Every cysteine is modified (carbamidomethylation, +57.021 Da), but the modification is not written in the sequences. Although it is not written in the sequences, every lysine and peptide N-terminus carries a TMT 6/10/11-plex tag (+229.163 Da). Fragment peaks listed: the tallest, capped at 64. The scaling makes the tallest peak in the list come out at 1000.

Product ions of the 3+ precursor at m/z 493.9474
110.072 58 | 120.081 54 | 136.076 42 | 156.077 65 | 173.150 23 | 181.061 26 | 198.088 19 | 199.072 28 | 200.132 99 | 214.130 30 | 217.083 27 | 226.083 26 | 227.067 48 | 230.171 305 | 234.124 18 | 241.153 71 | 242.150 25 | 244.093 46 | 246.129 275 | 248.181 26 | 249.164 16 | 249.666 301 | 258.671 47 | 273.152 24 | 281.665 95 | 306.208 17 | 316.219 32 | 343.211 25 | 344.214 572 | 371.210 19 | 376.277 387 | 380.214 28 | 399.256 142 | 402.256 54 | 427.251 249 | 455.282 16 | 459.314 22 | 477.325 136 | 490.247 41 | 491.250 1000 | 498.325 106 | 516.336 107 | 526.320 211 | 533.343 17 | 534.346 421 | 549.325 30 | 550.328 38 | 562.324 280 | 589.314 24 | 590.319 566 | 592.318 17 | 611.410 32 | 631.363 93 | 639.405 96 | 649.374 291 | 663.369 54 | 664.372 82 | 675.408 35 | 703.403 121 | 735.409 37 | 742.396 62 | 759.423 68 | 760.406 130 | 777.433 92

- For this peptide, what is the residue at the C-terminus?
  K, that is, lysine.

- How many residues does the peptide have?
  The peptide has 9 residues.

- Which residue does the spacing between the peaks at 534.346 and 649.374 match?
  The observed gap, 115.028, agrees with the residue mass of asparagine (N) with deamidation, 115.027.

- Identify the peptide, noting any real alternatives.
  NM[+15.9949]VLQN[+0.9840]GTK (confident, 99%)

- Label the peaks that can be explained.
  230.171 (whole tag); 242.150 (int LQ); 244.093 (int QN[+0.9840]); 258.671 (y3-H2O++); 316.219 (a1); 344.214 (b1); 376.277 (y1); 380.214 (y5-H2O++); 427.251 (b2-CH4SO); 459.314 (y2-H2O); 477.325 (y2); 491.250 (b2); 516.336 (y3-H2O); 526.320 (b3-CH4SO); 534.346 (y3); 562.324 (a3); 590.319 (b3); 631.363 (y4-H2O); 639.405 (b4-CH4SO); 649.374 (y4); 675.408 (a4); 703.403 (b4); 759.423 (y5-H2O); 760.406 (y5-NH3); 777.433 (y5)

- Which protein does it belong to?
  Lysosome membrane protein 2 (Scarb2, O35114), residues 40 to 48.

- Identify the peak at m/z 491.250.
  At m/z 491.250: b2, corresponding to the first 2 residues (NM), charge 1+.